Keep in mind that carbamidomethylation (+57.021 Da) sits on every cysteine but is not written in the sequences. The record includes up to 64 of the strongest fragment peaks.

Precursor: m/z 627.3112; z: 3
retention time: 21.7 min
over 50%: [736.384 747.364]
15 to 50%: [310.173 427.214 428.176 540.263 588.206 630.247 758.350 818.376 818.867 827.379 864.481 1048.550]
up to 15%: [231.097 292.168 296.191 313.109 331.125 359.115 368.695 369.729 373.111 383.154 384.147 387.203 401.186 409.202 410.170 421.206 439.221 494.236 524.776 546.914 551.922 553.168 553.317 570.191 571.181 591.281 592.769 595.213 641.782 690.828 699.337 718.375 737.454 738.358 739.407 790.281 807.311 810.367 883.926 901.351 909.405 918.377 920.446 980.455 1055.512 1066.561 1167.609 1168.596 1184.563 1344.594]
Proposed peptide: LLCPDNTW(+15.99)KPVTEYK
How sure: probable
Next best: none close
Modifications: oxidation on W8; Chemical formula: C85H130N20O26S; Error: -3.6 ppm; Matched intensity: 65%; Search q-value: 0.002; Species: Mus musculus; Neutral mass: 1878.912 Da; Residues the ladder does not order: P4-N6, P10-V11, Y14-K15
Assignments: 310.173 is y(2), 439.221 is y(3), 540.263 is y(4), 736.384 is y(6), 368.695 is y(6)++, 864.481 is y(7), 1066.561 is y(8), 1167.609 is y(9), 747.364 is y(12)++, 827.379 is y(13)++, 551.922 is y(13)+++, 883.926 is y(14)++, 387.203 is b(3), 421.206 is y(3)-H2O, 718.375 is y(6)-H2O, 1048.550 is y(8)-H2O, 524.776 is y(8)-H2O++, 738.358 is y(12)-H2O++, 818.376 is y(13)-H2O++, 818.867 is y(13)-NH3++, 231.097 is int. TE, 331.125 is int. DNT, 427.214 is int. PVTE, 428.176 is int. PDNT, 630.247 is int. PDNTW(+15.99)

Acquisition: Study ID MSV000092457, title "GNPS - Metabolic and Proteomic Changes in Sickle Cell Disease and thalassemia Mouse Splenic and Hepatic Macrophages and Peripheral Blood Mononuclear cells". The specimen is from Mus musculus. Digestion: trypsin. MS instrument: timsTOF Pro 2.